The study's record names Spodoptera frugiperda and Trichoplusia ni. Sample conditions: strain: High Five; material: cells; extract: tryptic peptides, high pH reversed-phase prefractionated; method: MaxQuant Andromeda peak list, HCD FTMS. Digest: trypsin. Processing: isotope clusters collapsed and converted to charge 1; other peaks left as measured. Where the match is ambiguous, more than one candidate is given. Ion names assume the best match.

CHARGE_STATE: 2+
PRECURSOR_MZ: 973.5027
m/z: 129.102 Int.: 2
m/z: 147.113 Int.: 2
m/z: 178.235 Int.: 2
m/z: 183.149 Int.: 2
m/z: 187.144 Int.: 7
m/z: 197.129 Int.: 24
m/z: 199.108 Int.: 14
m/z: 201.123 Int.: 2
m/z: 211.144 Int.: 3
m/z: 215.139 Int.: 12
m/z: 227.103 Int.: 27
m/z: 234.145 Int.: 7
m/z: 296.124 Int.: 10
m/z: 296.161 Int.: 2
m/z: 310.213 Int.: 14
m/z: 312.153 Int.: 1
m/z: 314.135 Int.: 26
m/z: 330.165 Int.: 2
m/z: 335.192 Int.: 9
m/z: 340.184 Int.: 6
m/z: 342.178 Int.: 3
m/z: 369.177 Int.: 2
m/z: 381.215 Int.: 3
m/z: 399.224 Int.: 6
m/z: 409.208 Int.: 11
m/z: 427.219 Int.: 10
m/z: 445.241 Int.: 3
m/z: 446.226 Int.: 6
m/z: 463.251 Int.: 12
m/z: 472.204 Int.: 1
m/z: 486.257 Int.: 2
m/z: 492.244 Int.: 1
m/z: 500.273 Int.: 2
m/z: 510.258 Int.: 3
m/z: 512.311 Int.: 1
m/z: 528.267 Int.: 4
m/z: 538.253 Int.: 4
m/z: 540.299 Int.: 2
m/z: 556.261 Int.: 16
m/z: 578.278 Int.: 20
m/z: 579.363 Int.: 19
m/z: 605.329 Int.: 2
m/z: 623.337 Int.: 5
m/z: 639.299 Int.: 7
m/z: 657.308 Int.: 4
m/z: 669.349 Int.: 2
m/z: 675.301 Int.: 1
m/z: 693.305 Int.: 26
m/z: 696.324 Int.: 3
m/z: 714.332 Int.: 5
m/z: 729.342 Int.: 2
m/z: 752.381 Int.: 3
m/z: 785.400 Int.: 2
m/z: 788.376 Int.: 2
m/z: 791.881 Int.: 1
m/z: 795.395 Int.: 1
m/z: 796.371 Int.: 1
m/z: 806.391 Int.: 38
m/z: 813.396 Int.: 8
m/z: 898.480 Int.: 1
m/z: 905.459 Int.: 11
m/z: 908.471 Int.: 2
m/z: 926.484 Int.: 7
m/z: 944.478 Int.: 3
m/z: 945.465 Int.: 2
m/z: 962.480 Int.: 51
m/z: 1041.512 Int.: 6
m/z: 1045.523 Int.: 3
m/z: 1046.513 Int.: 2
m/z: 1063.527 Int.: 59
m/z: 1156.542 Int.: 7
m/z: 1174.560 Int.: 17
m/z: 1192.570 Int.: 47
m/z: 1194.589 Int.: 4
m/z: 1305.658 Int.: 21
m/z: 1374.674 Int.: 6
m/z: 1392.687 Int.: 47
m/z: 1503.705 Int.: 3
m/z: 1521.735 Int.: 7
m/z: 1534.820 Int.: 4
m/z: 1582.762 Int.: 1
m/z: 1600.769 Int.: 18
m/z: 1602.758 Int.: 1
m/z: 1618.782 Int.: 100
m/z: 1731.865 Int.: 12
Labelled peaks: y1 +K 147.113 | y2 +S 234.145 | y3 +T 335.192 | y4 +Q 463.251 | y5 +D 578.278 | y6 +D 693.305 | y7 +I 806.391 | y8 +V 905.459 | y9 +G 962.480 | y10 +T 1063.527 | y11 +E 1192.570 | y12 +L 1305.658 | y13 +S 1392.687 | y14 +E 1521.735 | y15 +P 1618.782 | y16 +L 1731.865 | b2 +IT 215.139 | y1-H2O 129.102 | y4-H2O 445.241 | y4-NH3 446.226 | y6-H2O 675.301 | y7-H2O 788.376 | y9-H2O 944.478 | y10-H2O 1045.523 | y11-H2O 1174.560 | y13-H2O 1374.674 | y15-H2O 1600.769 | b2-H2O 197.129 | b3-H2O 310.213 | b6-H2O 623.337 | a2 187.144 | internal LP-CO 183.149 | internal PE-CO 199.108 | internal SL 201.123 | internal LP 211.144 | internal PE 227.103 | internal PES-H2O 296.124 | internal ESL-H2O 312.153 | internal PES 314.135 | internal ESL 330.165 | internal LPE 340.184 | internal LPES 427.219 | internal IDDQ 472.204 | internal PESLE 556.261 | internal PESLET 657.308
Rank 1: ITLPESLETGVIDDQTSK (confidence 99%)
Theoretical neutral mass: 1944.9892 Da; Precursor mass error: +0.9 ppm; Cleavages seen: 16 of 17; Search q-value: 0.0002; Organism: Trichoplusia ni; Order taken from the database: I1-T2